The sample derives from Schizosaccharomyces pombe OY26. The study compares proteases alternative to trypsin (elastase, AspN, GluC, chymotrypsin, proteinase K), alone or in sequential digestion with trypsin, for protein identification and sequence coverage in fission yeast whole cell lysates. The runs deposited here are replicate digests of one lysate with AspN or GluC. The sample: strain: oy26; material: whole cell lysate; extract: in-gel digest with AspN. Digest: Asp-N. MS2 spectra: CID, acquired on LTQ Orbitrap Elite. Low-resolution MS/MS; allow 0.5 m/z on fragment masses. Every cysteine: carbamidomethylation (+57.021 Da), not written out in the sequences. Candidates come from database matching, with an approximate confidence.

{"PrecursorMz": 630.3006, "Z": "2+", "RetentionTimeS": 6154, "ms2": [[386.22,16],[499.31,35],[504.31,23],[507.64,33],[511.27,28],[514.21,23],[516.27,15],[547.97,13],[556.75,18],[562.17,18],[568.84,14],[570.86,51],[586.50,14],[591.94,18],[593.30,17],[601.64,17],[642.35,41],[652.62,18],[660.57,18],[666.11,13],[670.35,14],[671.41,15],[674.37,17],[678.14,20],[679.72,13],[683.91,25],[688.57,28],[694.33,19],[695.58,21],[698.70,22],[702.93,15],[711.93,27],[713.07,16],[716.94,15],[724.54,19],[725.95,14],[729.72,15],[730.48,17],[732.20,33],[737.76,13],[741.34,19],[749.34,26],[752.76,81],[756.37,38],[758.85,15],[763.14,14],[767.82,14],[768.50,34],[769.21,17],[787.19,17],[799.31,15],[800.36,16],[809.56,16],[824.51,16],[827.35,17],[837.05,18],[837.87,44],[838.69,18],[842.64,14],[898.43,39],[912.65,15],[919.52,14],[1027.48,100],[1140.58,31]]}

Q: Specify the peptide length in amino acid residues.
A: 12 amino acid residues.

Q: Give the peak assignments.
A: y5 = 504.31; y7 +MN = 749.34; b5 = 511.27; b6 +M = 642.35; b7 +N = 756.37; b8 +A = 827.35; b9 +A = 898.43; b10 +E = 1027.48; b11 +I = 1140.58

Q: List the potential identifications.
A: DLPNAMNAAEIT 0.99

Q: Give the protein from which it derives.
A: ADP-ribosylation factor 1 (arf1, P36579), residues 129 to 140.

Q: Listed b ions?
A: b5, b6, b7, b8, b9, b10 and b11.